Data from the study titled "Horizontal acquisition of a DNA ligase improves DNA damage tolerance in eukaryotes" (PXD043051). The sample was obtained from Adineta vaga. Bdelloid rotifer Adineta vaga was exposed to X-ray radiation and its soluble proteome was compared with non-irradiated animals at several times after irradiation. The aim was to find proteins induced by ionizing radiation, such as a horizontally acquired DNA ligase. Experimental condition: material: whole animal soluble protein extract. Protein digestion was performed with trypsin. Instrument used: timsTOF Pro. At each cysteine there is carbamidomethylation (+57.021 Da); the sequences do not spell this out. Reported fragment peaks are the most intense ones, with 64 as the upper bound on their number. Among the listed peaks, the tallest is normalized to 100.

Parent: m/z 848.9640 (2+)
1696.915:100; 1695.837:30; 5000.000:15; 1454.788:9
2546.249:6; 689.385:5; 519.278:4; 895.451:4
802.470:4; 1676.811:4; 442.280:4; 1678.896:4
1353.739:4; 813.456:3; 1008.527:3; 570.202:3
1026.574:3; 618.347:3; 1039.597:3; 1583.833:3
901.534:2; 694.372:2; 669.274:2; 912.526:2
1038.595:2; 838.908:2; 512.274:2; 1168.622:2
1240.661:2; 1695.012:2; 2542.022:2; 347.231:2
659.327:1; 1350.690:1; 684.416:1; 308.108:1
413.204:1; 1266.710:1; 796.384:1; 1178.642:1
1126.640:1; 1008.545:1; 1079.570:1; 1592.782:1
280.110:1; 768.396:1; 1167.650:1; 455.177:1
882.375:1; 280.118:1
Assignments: 347.231 y3 | 413.204 b4-H2O | 512.274 b5-H2O | 519.278 y5 | 618.347 y6 | 659.327 b6 | 689.385 y7 | 796.384 b7 | 802.470 y8 | 895.451 b8 | 901.534 y9 | 1008.545 b9 | 1038.595 y10 | 1079.570 b10 | 1167.650 y11 | 1178.642 b11 | 1266.710 y12 | 1350.690 b13 | 1353.739 y13 | 1454.788 y14 | 1583.833 y15 | 1696.915 p
Top hit: LETSVEHVLAVGDISK
ID confidence: 99%
Lower-ranked matches: none in contention
PTMs: none; Chemical formula: C74H125N19O26; Monoisotopic mass: 1695.9043 Da; Bonds covered: 12 of 15; Neutral mass: 1695.913 Da; Residues whose order the peaks leave open: G12-D13, I14-K16